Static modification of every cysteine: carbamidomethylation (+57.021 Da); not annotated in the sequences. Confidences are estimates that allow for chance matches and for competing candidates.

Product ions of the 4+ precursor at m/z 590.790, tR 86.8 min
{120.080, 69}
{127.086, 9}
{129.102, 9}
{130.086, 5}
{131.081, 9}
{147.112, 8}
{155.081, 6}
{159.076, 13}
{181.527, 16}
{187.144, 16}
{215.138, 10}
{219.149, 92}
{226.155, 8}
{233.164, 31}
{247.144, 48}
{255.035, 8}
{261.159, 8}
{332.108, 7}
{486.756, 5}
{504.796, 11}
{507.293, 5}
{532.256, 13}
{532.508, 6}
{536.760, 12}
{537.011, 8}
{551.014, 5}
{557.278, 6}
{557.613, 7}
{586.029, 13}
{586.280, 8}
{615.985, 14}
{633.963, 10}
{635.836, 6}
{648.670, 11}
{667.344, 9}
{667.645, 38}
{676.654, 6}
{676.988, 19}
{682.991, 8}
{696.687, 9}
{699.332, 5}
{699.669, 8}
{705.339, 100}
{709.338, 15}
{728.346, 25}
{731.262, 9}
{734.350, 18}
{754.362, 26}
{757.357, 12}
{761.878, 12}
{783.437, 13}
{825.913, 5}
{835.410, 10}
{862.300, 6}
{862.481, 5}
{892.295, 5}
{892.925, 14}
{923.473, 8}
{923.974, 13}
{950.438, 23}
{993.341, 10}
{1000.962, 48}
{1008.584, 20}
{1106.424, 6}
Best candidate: VFITDDFHDMMPKYLNFVK 99%
Modified residues: none
Chemical formula: C111H162N24O29S2
Calculated mass: 2359.1381 Da
Share of listed intensity explained: 65%
Bonds covered: 12 of 18
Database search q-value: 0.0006
From protein: Endoplasmin (HSP90B1, P14625)
Protein's organism: Homo sapiens
Measured neutral mass: 2359.131 Da
Stretches of unproven order: H8-D9, P12-K13, Y14-L15, N16-V18
Explained peaks: 147.112 y1, 507.293 y4, 783.437 y6, 1008.584 y8, 504.796 y8²⁺, 635.836 y10²⁺, 761.878 y12²⁺, 835.410 y13²⁺, 557.278 y13³⁺, 892.925 y14²⁺, 950.438 y15²⁺, 633.963 y15³⁺, 1000.962 y16²⁺, 667.645 y16³⁺, 705.339 y17³⁺, 754.362 y18³⁺, 247.144 b2, 129.102 y1-H2O, 130.086 y1-NH3, 219.149 a2, 187.144 int IT-CO, 215.138 int IT, 226.155 int PK, 233.164 int FI-CO, 261.159 int FI, 332.108 int TDD, 120.080 imm F, 557.613 y13³⁺ 13C

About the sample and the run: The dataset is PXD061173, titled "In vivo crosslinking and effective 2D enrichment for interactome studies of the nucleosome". Sample source (organism): Homo sapiens. Sample conditions: strain: K562; material: whole cells; treatment: in vivo crosslinking with DSBSO; dose: 2 mM DSBSO; extract: DBCO bead affinity enrichment of crosslinked peptides, size exclusion fractionation; fraction: SEC fraction 10. The digest was prepared with trypsin. The peptide ions were fragmented by HCD; the mass spectrometer was Orbitrap Eclipse.